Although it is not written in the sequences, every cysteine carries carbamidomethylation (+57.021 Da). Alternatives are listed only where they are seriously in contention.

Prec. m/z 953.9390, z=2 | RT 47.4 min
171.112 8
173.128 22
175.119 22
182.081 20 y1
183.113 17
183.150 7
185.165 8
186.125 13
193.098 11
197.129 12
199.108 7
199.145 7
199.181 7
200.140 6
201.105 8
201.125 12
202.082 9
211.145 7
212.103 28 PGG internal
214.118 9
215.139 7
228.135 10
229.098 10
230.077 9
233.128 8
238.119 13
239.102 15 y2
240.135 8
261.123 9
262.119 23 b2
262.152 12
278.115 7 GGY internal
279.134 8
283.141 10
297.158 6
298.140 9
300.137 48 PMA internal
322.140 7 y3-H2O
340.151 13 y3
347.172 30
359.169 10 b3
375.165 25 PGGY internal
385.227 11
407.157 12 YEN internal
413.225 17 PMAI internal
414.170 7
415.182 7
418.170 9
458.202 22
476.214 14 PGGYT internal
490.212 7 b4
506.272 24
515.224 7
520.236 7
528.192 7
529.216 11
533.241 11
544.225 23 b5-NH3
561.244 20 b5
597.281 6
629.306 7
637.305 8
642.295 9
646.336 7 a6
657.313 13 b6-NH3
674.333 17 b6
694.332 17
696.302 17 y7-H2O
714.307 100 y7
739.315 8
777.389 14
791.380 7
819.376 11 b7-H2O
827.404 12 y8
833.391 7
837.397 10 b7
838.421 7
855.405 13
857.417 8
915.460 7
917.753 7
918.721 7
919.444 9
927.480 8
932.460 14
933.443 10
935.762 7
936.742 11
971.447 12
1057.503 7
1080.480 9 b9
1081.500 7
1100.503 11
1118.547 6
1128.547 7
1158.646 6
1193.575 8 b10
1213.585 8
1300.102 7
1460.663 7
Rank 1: FNPMAIYENLPGGYTGY [near certain]
PTMs: none
Explained intensity: 40%
Protein: Lysozyme-like protein 4 isoform X1 (LYZL4, A0A8U0SWC1)
Location: 91-107
Precursor neutral mass: 1905.863 Da
Termini: one end was not made by the enzyme

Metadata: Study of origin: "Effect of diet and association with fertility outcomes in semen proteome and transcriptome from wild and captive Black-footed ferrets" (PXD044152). The sample was obtained from Mustela nigripes. Semen pellets lysed in RIPA buffer with protease/phosphatase inhibitors; S-Trap tryptic digestion; C18 nanoLC (60 min) on Orbitrap Exploris 480, data-dependent top-30 HCD acquisition; label-free quantification with MSFragger/IonQuant. The sample: material: semen (pooled by diet group); method: C18 nanoLC 60 min, Orbitrap Exploris 480, data-dependent acquisition. The proteins were cleaved with trypsin.